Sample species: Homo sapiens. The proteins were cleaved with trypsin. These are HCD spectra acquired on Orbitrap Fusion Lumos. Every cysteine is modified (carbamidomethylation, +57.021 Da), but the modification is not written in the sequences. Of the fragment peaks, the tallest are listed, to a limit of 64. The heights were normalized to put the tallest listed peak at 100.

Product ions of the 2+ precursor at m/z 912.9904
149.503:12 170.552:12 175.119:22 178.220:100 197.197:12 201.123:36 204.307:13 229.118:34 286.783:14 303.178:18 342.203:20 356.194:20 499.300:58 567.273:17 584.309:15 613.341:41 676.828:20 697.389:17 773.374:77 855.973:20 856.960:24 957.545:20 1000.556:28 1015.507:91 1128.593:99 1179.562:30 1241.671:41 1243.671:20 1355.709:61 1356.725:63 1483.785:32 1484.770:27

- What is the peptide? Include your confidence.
  DLLQNLLK[GG]CNPVQR, near certain, 99%

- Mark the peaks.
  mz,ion
1128.593,y8
1015.507,y7
773.374,y6
1355.709,y10
499.300,y4
1241.671,y9
613.341,y5
201.123,a2
229.118,b2
1483.785,y11
175.119,y1
356.194,int(LQN)
342.203,b3
303.178,y2
567.273,b5-NH3
697.389,b6
584.309,b5

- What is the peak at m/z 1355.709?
  The peak at m/z 1355.709 is the ion y10, which here means the last 10 residues (NLLKCNPVQR), charge 1+.